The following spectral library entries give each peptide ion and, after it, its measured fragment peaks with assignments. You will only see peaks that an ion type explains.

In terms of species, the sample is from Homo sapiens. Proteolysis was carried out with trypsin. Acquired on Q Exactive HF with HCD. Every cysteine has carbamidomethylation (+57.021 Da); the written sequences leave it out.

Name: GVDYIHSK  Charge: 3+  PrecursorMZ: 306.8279
72.081 58 imm V
74.061 5 y1 2+
84.081 25 imm K-NH3
86.097 43 imm L/I
88.040 11 imm D
110.072 31 imm H
129.102 100 a2
130.087 7 y1-NH3
136.076 31 imm Y
147.113 9 y1
157.097 9 b2
225.099 7 internal-HS
234.145 10 y2
251.103 49 internal-DY-CO
251.148 15 internal-IH
279.099 6 internal-DY
324.180 7 y5 2+
338.184 4 internal-IHS
353.194 7 y3-H2O
371.203 16 y3
381.695 6 y6 2+
484.287 21 y4
P(correct): 0.99

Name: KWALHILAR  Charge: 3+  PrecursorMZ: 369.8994
84.081 100 imm K-NH3
86.097 72 imm L/I
110.072 53 imm H
112.087 4 imm R-NH3
158.093 6 b2 2+
159.092 15 imm W
175.119 90 y1
229.130 4 y2-NH3
230.129 5 internal-WA-CO
246.157 9 y2
251.151 6 internal-LH
258.124 10 internal-WA
305.196 23 y5 2+
310.172 7 b5-NH3 2+
318.685 5 b5 2+
322.190 5 internal-ALH
359.241 40 y3
361.739 9 y6 2+
364.224 11 prec-NH3 3+
397.257 11 y7 2+
472.326 39 y4
481.784 19 y8-NH3 2+
490.297 15 y8 2+
499.304 7 b4
609.384 15 y5
636.362 8 b5
722.469 10 y6
793.504 6 y7
P(correct): 0.99